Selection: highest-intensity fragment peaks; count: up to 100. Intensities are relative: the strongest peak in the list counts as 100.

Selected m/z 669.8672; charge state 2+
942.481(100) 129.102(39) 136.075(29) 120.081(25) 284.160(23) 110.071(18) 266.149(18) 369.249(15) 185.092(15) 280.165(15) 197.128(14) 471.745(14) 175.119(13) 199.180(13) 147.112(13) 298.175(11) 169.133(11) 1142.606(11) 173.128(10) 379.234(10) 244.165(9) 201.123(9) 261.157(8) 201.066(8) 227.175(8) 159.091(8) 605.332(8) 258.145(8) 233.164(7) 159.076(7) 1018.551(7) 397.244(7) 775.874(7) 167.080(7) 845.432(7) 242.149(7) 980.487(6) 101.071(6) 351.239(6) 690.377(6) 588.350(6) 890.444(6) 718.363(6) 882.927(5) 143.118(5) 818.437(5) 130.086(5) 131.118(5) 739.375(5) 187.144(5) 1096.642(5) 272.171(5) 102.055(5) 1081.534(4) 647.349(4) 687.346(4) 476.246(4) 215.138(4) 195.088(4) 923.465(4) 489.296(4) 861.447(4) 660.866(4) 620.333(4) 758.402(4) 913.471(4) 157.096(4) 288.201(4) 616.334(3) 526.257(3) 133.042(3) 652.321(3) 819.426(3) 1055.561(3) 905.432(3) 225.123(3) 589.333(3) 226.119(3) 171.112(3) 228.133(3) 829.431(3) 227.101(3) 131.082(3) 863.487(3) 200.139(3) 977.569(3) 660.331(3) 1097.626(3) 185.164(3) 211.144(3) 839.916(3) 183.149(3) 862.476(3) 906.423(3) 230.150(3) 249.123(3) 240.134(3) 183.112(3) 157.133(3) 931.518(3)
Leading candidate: VPSIPSAAC[Carbamidomethyl]ALPR
Confidence: fairly confident
Modified residues: carbamidomethylation on C9 | Calculated mass: 1337.7126 Da | Bonds covered: 8 of 12
Annotated peaks: 133.042 -> C(cam) immonium | 169.133 -> a2 | 175.119 -> y1 | 197.128 -> b2 | 266.149 -> b3-H2O | 272.171 -> y2 | 280.165 -> int(PSI-H2O) | 284.160 -> b3 | 298.175 -> int(PSI) | 369.249 -> a4 | 379.234 -> b4-H2O | 397.244 -> b4 | 471.745 -> y9^2+ | 620.333 -> y12^2+ | 758.402 -> y7 | 845.432 -> y8 | 942.481 -> y9 | 1055.561 -> y10 | 1142.606 -> y11
Probable second peptide in the scan: SAVTGPSPFSFNK, charge 2, m/z 669.84; its peaks: 147.112 -> y1 | 159.076 -> b2 | 258.145 -> b3 | 261.157 -> y2 | 739.375 -> y6 | 923.465 -> y8 | 980.487 -> y9 | 1081.534 -> y10

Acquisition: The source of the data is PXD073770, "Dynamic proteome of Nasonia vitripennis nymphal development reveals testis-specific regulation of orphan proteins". The biological source of the sample is Nasonia vitripennis. The digesting enzyme was trypsin. Data were collected on Q Exactive HF.